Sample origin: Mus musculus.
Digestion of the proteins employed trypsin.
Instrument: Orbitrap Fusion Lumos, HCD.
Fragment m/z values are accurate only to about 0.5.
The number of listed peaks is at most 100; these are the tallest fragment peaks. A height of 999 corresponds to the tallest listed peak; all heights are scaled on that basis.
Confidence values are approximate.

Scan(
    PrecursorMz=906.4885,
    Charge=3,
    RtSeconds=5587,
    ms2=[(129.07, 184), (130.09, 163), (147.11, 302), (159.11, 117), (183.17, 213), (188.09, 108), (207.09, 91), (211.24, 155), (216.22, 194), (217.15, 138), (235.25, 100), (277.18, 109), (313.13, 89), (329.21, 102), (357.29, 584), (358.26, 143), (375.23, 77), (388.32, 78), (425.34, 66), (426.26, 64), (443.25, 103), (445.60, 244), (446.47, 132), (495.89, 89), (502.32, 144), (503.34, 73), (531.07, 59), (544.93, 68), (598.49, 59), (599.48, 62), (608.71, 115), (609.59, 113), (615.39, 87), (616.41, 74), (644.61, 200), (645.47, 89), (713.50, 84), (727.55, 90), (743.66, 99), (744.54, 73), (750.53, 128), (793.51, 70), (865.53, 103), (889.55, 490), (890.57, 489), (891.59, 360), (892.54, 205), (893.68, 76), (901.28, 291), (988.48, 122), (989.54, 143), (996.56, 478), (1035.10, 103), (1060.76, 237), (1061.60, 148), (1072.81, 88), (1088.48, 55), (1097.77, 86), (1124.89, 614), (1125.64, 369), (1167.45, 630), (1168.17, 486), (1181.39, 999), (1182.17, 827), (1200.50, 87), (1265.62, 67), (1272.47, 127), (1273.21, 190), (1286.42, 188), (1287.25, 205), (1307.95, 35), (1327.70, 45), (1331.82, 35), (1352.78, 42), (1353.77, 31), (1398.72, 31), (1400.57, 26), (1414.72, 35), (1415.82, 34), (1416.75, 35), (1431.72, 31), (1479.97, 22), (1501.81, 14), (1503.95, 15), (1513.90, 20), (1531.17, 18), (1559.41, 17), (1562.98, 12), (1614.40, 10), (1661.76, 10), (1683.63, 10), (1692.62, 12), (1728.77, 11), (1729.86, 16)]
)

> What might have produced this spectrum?
(ac)-AAHRPVEWVQAVVSRFDEQLPIK
Reliability: near certain

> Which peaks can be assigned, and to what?
129.07 (y1-H2O), 147.11 (y1), 159.11 (Imm-W), 357.29 (y3), 358.26 (y3 isotope), 544.93 (b9 2+), 598.49 (y5), 608.71 (b10 2+), 644.61 (b11 2+), 727.55 (y6), 743.66 (b13 2+), 989.54 (y8 or b8), 1060.76 (b18 2+), 1088.48 (b9), 1124.89 (b19 2+), 1181.39 (b20 2+), 1286.42 (b22 2+), 1331.82 (y11), 1501.81 (y13)

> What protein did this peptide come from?
Neurofibromin (Nf1, Q04690), residues 2 to 24.

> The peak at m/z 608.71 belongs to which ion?
m/z 608.71 is b10 2+: the first 10 residues (AAHRPVEWVQ), charge 2+.